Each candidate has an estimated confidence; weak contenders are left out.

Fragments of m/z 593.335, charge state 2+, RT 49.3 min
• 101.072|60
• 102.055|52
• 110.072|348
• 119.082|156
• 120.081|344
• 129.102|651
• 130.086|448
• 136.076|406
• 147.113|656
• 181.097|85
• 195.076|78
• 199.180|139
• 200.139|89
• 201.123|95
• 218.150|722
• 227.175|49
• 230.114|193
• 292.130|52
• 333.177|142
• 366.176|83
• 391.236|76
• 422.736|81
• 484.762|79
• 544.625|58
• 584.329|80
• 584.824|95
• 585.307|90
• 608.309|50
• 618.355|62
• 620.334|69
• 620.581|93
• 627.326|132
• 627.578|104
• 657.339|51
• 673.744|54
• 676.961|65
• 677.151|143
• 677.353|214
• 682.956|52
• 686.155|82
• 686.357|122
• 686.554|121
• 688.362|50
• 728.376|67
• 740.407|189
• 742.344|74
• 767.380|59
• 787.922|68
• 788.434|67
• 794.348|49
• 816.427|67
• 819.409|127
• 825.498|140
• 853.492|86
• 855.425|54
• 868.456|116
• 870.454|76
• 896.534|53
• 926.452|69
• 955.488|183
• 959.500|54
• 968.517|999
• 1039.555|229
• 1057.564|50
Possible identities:
#1 LLDRGGQIDAK: near certain
Modified residues: none | Formula: C50H88N16O17 | Theoretical neutral mass: 1184.6513 Da | Protein match: Ankyrin-2 (Ank2, Q8C8R3) | Precursor neutral mass: 1184.655 Da | Peptide ends: one end was not made by the enzyme | Residues whose order the peaks leave open: G5-Q7
Explained peaks:
• 101.072|60 "immonium Q"
• 102.055|52 "unknown"
• 110.072|348 "unknown"
• 119.082|156 "unknown"
• 120.081|344 "unknown"
• 129.102|651 "y1-H2O"
• 130.086|448 "y1-NH3"
• 136.076|406 "unknown"
• 147.113|656 "y1"
• 181.097|85 "unknown"
• 195.076|78 "unknown"
• 199.180|139 "a2"
• 200.139|89 "y2-H2O"
• 201.123|95 "y2-NH3"
• 218.150|722 "y2"
• 227.175|49 "b2"
• 230.114|193 "unknown"
• 292.130|52 "unknown"
• 333.177|142 "y3"
• 366.176|83 "unknown"
• 391.236|76 "unknown"
• 422.736|81 "y8++"
• 484.762|79 "b9++"
• 544.625|58 "unknown"
• 584.329|80 "precursor-H2O++"
• 584.824|95 "precursor-NH3++"
• 585.307|90 "unknown"
• 608.309|50 "unknown"
• 618.355|62 "unknown"
• 620.334|69 "unknown"
• 620.581|93 "unknown"
• 627.326|132 "unknown"
• 627.578|104 "unknown"
• 657.339|51 "unknown"
• 673.744|54 "unknown"
• 676.961|65 "unknown"
• 677.151|143 "unknown"
• 677.353|214 "unknown"
• 682.956|52 "unknown"
• 686.155|82 "unknown"
• 686.357|122 "unknown"
• 686.554|121 "unknown"
• 688.362|50 "y7"
• 728.376|67 "unknown"
• 740.407|189 "b7"
• 742.344|74 "unknown"
• 767.380|59 "unknown"
• 787.922|68 "unknown"
• 788.434|67 "unknown"
• 794.348|49 "unknown"
• 816.427|67 "unknown"
• 819.409|127 "unknown"
• 825.498|140 "a8"
• 853.492|86 "b8"
• 855.425|54 "unknown"
• 868.456|116 "unknown"
• 870.454|76 "unknown"
• 896.534|53 "unknown"
• 926.452|69 "unknown"
• 955.488|183 "unknown"
• 959.500|54 "y9"
• 968.517|999 "b9"
• 1039.555|229 "b10"
• 1057.564|50 "unknown"

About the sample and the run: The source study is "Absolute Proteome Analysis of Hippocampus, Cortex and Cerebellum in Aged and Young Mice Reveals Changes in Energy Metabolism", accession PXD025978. Taxon: Mus musculus. Experimental condition: strain: C57BL/10J; extract: SDS lysate, MED FASP LysC and trypsin digest. Digestion protease: trypsin. MS2 spectra: HCD, acquired on Q Exactive HF.